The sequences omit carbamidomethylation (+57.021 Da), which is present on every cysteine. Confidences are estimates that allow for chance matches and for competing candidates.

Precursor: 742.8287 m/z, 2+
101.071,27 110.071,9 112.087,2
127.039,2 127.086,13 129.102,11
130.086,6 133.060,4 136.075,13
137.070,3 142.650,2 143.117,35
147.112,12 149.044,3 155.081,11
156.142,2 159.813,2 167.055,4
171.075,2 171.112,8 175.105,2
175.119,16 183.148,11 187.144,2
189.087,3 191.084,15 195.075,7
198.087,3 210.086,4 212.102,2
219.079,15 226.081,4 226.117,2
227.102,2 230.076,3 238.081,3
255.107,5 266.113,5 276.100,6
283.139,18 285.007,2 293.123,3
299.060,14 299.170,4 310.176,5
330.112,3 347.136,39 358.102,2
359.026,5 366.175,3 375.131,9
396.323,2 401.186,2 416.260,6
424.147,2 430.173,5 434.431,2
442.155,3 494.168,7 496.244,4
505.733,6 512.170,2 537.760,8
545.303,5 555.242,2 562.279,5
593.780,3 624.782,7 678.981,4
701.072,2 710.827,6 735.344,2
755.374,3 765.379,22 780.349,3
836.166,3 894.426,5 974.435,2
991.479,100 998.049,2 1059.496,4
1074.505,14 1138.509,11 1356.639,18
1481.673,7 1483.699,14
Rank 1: M(+15.99)AQM(+15.99)PEGYELQR
Posterior probability: 0.99
Modifications: oxidation on M1 and oxidation on M4
Precursor error: -0.5 ppm
Intensity explained: 50%
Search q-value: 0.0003
Order taken from the database: M1-A2, G7-Y8, L10-Q11
Interpreted peaks:
- y8, 991.479
- b3, 347.136
- immonium Q, 101.071
- y6, 765.379
- b3-CH4SO, 283.139
- y1, 175.119
- a2, 191.084
- b2, 219.079
- immonium Y, 136.075
- b2-CH4SO, 155.081
- y9, 1138.509
- b4, 494.168
- y10-H2O(2+), 624.782
- parent-CH4SO(2+), 710.827
- y3, 416.260
- y4, 545.303
- y7, 894.426
- b4-CH4SO, 430.173
- y8(2+), 496.244
- b3-NH3, 330.112
- immonium R-NH3, 112.087

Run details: The protease used was trypsin. Which instrument? Q Exactive. These are deconvoluted peaks, so an ion of higher charge, the precursor included, can appear at its 1+ m/z.